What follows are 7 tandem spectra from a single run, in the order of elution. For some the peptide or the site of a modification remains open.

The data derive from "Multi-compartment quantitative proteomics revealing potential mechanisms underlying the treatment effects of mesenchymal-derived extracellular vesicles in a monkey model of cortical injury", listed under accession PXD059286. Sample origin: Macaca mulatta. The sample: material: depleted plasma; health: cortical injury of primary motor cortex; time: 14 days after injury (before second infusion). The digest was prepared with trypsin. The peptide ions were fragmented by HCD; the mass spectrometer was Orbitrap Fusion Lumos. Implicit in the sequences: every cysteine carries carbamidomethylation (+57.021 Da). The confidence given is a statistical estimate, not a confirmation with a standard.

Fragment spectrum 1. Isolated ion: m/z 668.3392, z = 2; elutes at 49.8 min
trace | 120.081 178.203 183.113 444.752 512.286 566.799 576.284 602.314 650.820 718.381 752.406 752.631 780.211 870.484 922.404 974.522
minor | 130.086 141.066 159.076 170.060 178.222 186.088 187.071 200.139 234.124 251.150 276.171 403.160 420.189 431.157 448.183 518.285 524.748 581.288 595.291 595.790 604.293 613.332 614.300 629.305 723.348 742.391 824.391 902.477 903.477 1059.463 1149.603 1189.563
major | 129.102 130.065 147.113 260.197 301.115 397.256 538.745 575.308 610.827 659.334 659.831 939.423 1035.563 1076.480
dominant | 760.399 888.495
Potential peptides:
* N[+0.9840]ANFKFTDHLK (0.99)
Molecular formula: C61H90N16O18 | Matched intensity: 79% | Backbone bonds with an ion: 10 of 10
Peak identities:
m/z 147.11: y1
m/z 260.20: y2
m/z 397.26: y3
m/z 512.29: y4
m/z 613.33: y5
m/z 760.40: y6
m/z 888.50: y7
m/z 444.75: y7++
m/z 1035.56: y8
m/z 518.29: y8++
m/z 1149.60: y9
m/z 575.31: y9++
m/z 610.83: y10++
m/z 187.07: b2
m/z 301.12: b3
m/z 448.18: b4
m/z 576.28: b5
m/z 723.35: b6
m/z 824.39: b7
m/z 939.42: b8
m/z 1076.48: b9
m/z 538.75: b9++
m/z 1189.56: b10
m/z 595.29: b10++
m/z 129.10: y1-H2O
m/z 130.09: y1-NH3
m/z 742.39: y6-H2O
m/z 870.48: y7-H2O
m/z 566.80: y9-NH3++
m/z 602.31: y10-NH3++
m/z 431.16: b4-NH3
m/z 922.40: b8-NH3
m/z 1059.46: b9-NH3
m/z 159.08: a2
m/z 420.19: a4
m/z 659.33: parent-H2O++
m/z 659.83: parent-NH3++
m/z 186.09: internal AN
m/z 251.15: internal HL
m/z 276.17: internal FK
m/z 120.08: immonium F
m/z 595.79: b10++ iso1

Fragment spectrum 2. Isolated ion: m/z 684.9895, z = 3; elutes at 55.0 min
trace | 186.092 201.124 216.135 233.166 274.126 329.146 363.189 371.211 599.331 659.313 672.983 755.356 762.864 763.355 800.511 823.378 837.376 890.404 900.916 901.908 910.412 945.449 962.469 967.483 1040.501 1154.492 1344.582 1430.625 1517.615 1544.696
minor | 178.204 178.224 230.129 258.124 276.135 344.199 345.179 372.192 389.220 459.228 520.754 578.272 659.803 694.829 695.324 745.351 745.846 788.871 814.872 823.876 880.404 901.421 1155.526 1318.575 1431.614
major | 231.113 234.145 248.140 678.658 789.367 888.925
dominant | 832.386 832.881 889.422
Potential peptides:
* QFISSTAYN[+0.9840]REGSTFESK (0.99)
Molecular formula: C89H133N23O33 | Matched intensity: 55% | Backbone bonds with an ion: 11 of 17
Peak identities:
m/z 234.15: y2
m/z 363.19: y3
m/z 755.36: y7
m/z 1040.50: y9
m/z 520.75: y9++
m/z 1155.53: y10
m/z 578.27: y10++
m/z 1318.58: y11
m/z 659.80: y11++
m/z 695.32: y12++
m/z 745.85: y13++
m/z 789.37: y14++
m/z 832.88: y15++
m/z 889.42: y16++
m/z 276.14: b2
m/z 389.22: b3
m/z 910.41: b16++
m/z 216.14: y2-H2O
m/z 345.18: y3-H2O
m/z 823.88: y15-H2O++
m/z 258.12: b2-H2O
m/z 371.21: b3-H2O
m/z 372.19: b3-NH3
m/z 459.23: b4-NH3
m/z 763.36: b14-H2O++
m/z 837.38: b15-NH3++
m/z 901.42: b16-H2O++
m/z 901.91: b16-NH3++
m/z 248.14: a2
m/z 201.12: internal IS

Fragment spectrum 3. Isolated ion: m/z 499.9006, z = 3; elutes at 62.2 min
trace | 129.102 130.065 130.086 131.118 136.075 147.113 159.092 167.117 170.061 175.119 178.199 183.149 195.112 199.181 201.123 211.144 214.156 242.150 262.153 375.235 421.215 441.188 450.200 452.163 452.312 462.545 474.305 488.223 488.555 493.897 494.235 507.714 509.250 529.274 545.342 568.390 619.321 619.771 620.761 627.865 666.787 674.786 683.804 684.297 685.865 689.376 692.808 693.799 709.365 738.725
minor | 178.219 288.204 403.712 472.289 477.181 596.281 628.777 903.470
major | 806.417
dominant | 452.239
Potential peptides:
* IQIEDGSGDAVLSR with a calcium ion in place of two protons (+37.947 Da) (unlocalised) (0.90)
Peak identities:
m/z 175.12: y1
m/z 262.15: y2
m/z 375.24: y3
m/z 474.31: y4
m/z 545.34: y5
m/z 450.20: y9++
m/z 507.71: y10++
m/z 628.78: y12++
m/z 692.81: y13++
m/z 242.15: b2
m/z 619.77: y12-H2O++
m/z 683.80: y13-H2O++
m/z 684.30: y13-NH3++
m/z 214.16: a2
m/z 493.90: parent-H2O+++
m/z 494.24: parent-H2O+++ iso1

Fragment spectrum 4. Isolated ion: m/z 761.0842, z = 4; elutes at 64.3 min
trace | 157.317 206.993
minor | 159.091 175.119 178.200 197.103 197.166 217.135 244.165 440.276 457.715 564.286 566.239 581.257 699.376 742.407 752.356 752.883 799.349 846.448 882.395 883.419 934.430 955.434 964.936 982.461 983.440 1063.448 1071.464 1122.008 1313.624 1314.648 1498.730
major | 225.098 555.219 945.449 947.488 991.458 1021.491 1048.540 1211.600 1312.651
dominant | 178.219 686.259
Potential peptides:
* SHSDQMLTCNSD[-18.0106]GQWTYTTFCVHKR (0.50)
* SHSDQMLTCNS[-18.0106]DGQWTYTTFCVHKR (0.35)
Peak identities (best match):
m/z 175.12: y1
m/z 440.28: y3
m/z 699.38: y5
m/z 846.45: y6
m/z 947.49: y7
m/z 1048.54: y8
m/z 1211.60: y9
m/z 1312.65: y10
m/z 1498.73: y11
m/z 934.43: y15++
m/z 991.46: y16++
m/z 1071.46: y17++
m/z 1122.01: y18++
m/z 225.10: b2
m/z 555.22: b5
m/z 686.26: b6
m/z 799.35: b7
m/z 982.46: y16-H2O++
m/z 882.40: b8-H2O
m/z 197.10: a2
m/z 159.09: immonium W

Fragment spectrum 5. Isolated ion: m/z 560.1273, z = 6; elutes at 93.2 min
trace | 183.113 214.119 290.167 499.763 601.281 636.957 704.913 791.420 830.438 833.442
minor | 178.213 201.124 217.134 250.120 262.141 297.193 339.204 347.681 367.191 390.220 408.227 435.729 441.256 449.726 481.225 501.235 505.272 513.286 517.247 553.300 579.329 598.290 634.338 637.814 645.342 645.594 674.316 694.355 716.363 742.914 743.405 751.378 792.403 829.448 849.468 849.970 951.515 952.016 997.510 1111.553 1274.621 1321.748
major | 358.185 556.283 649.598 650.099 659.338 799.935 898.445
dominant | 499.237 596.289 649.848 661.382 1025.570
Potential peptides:
* EVKCPFPLRPDN[+0.9840]GFVNYPAKPVLYYKDK (0.75)
* EVKCPFPLR[+0.9840]PDNGFVNYPAKPVLYYKDK (0.05)
Peak identities (best match):
m/z 262.14: y2
m/z 553.30: y4
m/z 716.36: y5
m/z 829.45: y6
m/z 1025.57: y8
m/z 513.29: y8++
m/z 1321.75: y11
m/z 661.38: y11++
m/z 441.26: y11+++
m/z 742.91: y12++
m/z 799.94: y13++
m/z 849.47: y14++
m/z 951.52: y16++
m/z 833.44: y21+++
m/z 517.25: b4
m/z 791.42: y13-NH3++
m/z 339.20: b3-H2O
m/z 499.24: b4-H2O
m/z 250.12: b4-H2O++
m/z 596.29: b5-H2O
m/z 201.12: a2
m/z 214.12: internal VN
m/z 297.19: internal PAK
m/z 579.33: internal PLRPD
m/z 694.36: internal PLRPDN[+0.9840]
m/z 849.97: y14++ iso1
m/z 952.02: y16++ iso1

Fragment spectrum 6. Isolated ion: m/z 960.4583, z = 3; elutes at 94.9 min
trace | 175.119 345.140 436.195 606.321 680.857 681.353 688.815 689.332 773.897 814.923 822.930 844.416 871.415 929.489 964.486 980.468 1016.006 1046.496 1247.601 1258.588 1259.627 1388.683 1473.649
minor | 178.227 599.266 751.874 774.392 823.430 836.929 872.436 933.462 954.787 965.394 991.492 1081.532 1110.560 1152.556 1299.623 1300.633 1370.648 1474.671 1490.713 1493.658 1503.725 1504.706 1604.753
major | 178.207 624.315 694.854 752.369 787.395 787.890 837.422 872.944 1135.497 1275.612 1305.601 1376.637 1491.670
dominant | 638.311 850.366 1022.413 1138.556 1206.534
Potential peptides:
* SSTSPDRIFFHLN[+0.9840]AVALGDGGHYTCR (0.99)
Molecular formula: C125H187N37O40S | Matched intensity: 72% | Backbone bonds with an ion: 15 of 25 | From protein: Alpha-1-B glycoprotein (A1BG, F7FJQ0) | Organism: Macaca mulatta
Peak identities:
m/z 175.12: y1
m/z 436.20: y3
m/z 599.27: y4
m/z 850.37: y7
m/z 965.39: y8
m/z 1022.41: y9
m/z 1135.50: y10
m/z 1206.53: y11
m/z 1305.60: y12
m/z 1376.64: y13
m/z 688.82: y13++
m/z 1491.67: y14
m/z 1604.75: y15
m/z 871.42: y16++
m/z 844.42: b8
m/z 991.49: b9
m/z 1138.56: b10
m/z 1275.61: b11
m/z 638.31: b11++
m/z 1388.68: b12
m/z 694.85: b12++
m/z 1503.73: b13
m/z 752.37: b13++
m/z 787.89: b14++
m/z 837.42: b15++
m/z 872.94: b16++
m/z 929.49: b17++
m/z 1473.65: y14-H2O
m/z 345.14: b4-H2O
m/z 1258.59: b11-NH3
m/z 1110.56: a10
m/z 954.79: parent-NH3+++

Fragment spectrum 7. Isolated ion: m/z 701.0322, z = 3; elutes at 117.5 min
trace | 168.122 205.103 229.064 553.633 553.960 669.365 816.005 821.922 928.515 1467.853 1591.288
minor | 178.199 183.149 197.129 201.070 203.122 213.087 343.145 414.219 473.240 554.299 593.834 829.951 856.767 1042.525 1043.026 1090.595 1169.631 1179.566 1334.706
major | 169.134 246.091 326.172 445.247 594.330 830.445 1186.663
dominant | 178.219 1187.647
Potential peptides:
* MNPVPDLFPPN[+0.9840]FKSQLQK (0.60)
* MNPVPDLFPPNFKSQLQ[+0.9840]K (0.15)
* MNPVPDLFPPNFKSQ[+0.9840]LQK (0.10)
Peak identities (best match):
m/z 1090.60: y9
m/z 1187.65: y10
m/z 594.33: y10++
m/z 1334.71: y11
m/z 830.45: y14++
m/z 246.09: b2
m/z 343.15: b3
m/z 1169.63: y10-H2O
m/z 229.06: b2-NH3
m/z 326.17: internal PDL
m/z 473.24: internal PDLF
m/z 669.37: internal PVPDLF